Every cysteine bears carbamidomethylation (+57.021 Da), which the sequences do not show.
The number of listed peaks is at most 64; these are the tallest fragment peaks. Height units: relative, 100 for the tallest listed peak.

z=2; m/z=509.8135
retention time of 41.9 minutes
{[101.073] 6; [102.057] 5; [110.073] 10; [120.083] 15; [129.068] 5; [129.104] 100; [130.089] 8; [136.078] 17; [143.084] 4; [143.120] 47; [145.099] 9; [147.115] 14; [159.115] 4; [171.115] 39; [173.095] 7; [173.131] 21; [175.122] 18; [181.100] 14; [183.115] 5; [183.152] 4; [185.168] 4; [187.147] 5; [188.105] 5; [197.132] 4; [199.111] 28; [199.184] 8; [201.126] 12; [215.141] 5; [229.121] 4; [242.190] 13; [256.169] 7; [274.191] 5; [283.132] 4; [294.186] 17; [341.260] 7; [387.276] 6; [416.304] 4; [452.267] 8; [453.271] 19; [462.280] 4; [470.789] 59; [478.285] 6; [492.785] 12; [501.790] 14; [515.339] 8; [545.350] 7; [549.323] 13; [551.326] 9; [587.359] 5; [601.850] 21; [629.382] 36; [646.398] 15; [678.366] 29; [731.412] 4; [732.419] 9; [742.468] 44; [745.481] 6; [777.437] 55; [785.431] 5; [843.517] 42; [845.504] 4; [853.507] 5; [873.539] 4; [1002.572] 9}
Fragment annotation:
777.437	y7
678.366	y6
453.271	y8++
175.122	y1
120.083	immonium F
242.190	b2
549.323	y5
341.260	b3
478.285	y4
102.057	immonium E
Best hit: IKVEAVFGR
Assignment confidence: 0.99
PTMs: none
Precursor mass error: +15.0 ppm
Matched intensity: 19%
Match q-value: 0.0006

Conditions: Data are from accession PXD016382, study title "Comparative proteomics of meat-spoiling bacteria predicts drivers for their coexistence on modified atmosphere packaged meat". Sample conditions: material: bacterial cells; medium: meat simulation medium; time: exponential growth phase. The digest was prepared with trypsin. Run on Q Exactive HF-X, fragmented with HCD.